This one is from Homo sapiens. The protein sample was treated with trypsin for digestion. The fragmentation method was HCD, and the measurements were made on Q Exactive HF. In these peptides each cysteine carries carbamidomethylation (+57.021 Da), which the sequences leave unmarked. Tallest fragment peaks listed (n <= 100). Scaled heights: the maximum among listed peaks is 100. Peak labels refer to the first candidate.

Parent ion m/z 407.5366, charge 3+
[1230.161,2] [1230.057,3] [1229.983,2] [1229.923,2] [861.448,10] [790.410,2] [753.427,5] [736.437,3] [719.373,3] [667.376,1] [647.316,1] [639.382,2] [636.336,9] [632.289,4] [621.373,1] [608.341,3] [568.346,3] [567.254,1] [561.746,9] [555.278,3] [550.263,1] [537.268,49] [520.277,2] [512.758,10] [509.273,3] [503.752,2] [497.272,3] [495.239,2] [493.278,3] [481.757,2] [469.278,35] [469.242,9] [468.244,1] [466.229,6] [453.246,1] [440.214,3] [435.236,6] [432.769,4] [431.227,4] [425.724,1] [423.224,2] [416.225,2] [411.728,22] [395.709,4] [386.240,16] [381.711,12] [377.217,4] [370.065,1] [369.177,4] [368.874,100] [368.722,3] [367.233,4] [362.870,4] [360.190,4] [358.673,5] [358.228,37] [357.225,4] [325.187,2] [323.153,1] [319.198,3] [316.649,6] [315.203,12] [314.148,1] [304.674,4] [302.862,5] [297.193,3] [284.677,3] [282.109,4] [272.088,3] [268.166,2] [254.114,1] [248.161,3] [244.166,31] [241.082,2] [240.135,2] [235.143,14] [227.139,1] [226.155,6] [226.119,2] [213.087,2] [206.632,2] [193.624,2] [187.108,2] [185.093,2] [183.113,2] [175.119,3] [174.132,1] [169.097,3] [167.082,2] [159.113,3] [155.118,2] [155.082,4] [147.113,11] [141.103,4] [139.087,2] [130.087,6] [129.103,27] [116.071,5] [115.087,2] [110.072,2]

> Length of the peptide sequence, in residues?
Peptide length = 11 residues.

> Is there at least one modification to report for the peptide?
Yes, it bears phosphorylation on T7.

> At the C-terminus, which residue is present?
Residue: lysine (K).

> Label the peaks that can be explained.
147.11 y1, 244.17 y2, 315.20 y3, 386.24 y4, 193.62 y4++, 567.25 y5, 481.76 y9++, 555.28 b5, 129.10 y1-H2O, 130.09 y1-NH3, 226.16 y2-H2O, 227.14 y2-NH3, 297.19 y3-H2O, 469.28 y5-H3PO4, 235.14 y5-H3PO4++, 568.35 y6-H3PO4, 284.68 y6-H3PO4++, 639.38 y7-H3PO4, 736.44 y8-H3PO4, 368.72 y8-H3PO4++, 432.77 y9-H3PO4++, 241.08 b2-H2O, 185.09 b3-H2O++, 466.23 b4-H2O, 537.27 b5-H2O, 636.34 b6-H2O, 240.14 internal AAP, 268.17 internal PAV

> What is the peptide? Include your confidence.
EEKPAVT(ph)AAPK
Estimated confidence: very high

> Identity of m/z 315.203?
At m/z 315.203: y3, corresponding to the last 3 residues (APK), charge 1+.

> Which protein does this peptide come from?
Alpha-crystallin B chain (CRYAB, P02511), residues 164 to 174.

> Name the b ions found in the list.
b5.

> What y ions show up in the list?
y1, y2, y3, y4, y5 and y9.